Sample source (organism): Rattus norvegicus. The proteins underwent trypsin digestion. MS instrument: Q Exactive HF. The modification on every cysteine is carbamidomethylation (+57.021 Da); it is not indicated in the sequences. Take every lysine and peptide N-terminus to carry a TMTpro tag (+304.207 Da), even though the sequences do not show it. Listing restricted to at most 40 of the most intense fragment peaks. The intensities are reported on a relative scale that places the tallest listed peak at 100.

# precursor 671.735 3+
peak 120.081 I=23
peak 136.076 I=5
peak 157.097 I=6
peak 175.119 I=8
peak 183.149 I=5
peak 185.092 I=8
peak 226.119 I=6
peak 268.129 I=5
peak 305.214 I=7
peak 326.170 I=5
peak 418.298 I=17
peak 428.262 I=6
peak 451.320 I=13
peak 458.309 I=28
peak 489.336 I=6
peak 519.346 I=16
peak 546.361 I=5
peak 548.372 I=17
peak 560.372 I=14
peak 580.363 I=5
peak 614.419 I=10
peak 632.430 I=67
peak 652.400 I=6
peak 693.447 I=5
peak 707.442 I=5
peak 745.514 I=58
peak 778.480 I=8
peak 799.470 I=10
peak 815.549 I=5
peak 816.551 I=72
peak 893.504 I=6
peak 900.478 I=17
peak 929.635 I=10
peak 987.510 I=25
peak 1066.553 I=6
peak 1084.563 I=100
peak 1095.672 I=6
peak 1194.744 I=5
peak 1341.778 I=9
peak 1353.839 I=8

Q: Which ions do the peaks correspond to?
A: int(PS-CO) at 157.097; y1 at 175.119; int(PS) at 185.092; cleaved tag at 305.214; b1 at 418.298; y4 at 458.309; b2 at 519.346; b3-H2O at 614.419; b3 at 632.430; b4 at 745.514; b5 at 816.551; y8 at 900.478; b6 at 929.635; y9 at 987.510; y10-H2O at 1066.553; y10 at 1084.563

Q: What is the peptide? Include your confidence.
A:
* ITLLALPSTEPDGLLR | 0.99